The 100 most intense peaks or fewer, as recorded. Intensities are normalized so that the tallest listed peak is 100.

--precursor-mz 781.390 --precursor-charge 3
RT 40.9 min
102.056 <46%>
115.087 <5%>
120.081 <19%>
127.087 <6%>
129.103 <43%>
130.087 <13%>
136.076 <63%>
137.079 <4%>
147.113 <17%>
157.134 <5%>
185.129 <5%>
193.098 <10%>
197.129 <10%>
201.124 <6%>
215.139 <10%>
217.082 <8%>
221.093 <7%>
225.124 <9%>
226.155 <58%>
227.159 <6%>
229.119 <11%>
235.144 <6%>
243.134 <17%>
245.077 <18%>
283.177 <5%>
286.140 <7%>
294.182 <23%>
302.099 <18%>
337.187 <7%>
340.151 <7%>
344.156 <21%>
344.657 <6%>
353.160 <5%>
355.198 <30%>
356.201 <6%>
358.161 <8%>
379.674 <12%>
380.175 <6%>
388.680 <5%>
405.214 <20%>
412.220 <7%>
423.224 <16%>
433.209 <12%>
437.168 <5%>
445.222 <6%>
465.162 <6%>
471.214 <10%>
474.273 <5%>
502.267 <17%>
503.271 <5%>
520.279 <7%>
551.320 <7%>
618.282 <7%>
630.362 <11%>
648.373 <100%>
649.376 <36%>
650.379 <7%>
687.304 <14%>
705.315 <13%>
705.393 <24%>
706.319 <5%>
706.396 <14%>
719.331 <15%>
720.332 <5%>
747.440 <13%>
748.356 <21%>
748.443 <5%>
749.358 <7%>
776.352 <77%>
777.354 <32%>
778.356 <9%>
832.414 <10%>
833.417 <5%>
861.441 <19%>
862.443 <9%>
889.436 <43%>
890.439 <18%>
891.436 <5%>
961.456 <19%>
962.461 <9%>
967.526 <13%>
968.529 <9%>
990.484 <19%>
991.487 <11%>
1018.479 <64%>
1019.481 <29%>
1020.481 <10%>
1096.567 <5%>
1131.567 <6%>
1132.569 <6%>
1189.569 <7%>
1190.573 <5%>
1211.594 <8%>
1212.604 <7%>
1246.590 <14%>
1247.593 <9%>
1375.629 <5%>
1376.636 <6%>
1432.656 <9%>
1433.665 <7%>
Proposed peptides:
#1 [+57.0215]-RPC[+57.0215]FSALELDEGYVPKEFK [85%]
PTMs: carbamidomethylation on the N-terminus and carbamidomethylation on C3
Molecular formula: C106H160N26O32S
Theoretical neutral mass: 2341.1413 Da
Matched intensity: 88%
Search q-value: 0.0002
From protein: Albumin (ALB, P35747)
Protein positions: 508-526
Protein's organism: Equus caballus
Assignments: y1 (147.11), y2 (294.18), y3 (423.22), y4 (551.32), y5 (648.37), y6 (747.44), y8 (967.53), y9 (1096.57), y10 (1211.59), b3 (471.21), b4 (618.28), b5 (705.32), b5(2+) (353.16), b6 (776.35), b6(2+) (388.68), b7 (889.44), b7(2+) (445.22), b8 (1018.48), b9 (1131.57), b10 (1246.59), b11 (1375.63), b12 (1432.66), y1-18 (129.10), y1-17 (130.09), y3-18 (405.21), y5-18 (630.36), b5-18 (687.30), b5-18(2+) (344.16), b6-18(2+) (379.67), a6 (748.36), a7 (861.44), a8 (990.48), internal AL-28 (157.13), internal AL (185.13), internal GY-28 (193.10), internal VP (197.13), internal LD-28 (201.12), internal LE-28 (215.14), internal DE-28 (217.08), internal GY (221.09), internal LE-18 (225.12), internal PK (226.16), internal LD (229.12), internal LE (243.13), internal DE (245.08), internal DEG (302.10), internal PKE-18 (337.19), internal ELD-18 (340.15), internal PKE (355.20), internal ELD (358.16), internal DEGY (465.16), internal PKEF (502.27), immonium E (102.06), immonium F (120.08), immonium Y (136.08), immonium Y+i (137.08), internal PK+i (227.16), b5-18(2+)+i (344.66), internal PKE+i (356.20), b6-18(2+)+i (380.18), internal PKEF+i (503.27), y5+i (649.38), y5+2i (650.38), b5+i (706.32), y6+i (748.44), a6+i (749.36), b6+i (777.35), b6+2i (778.36), a7+i (862.44), b7+i (890.44), b7+2i (891.44), y8+i (968.53), a8+i (991.49), b8+i (1019.48), b8+2i (1020.48), b9+i (1132.57), y10+i (1212.60), b10+i (1247.59), b11+i (1376.64), b12+i (1433.67)

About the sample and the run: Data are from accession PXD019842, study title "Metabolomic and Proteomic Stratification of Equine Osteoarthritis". The sample is from Equus caballus. Digestion enzyme: trypsin. Mass spectrometer: Q Exactive.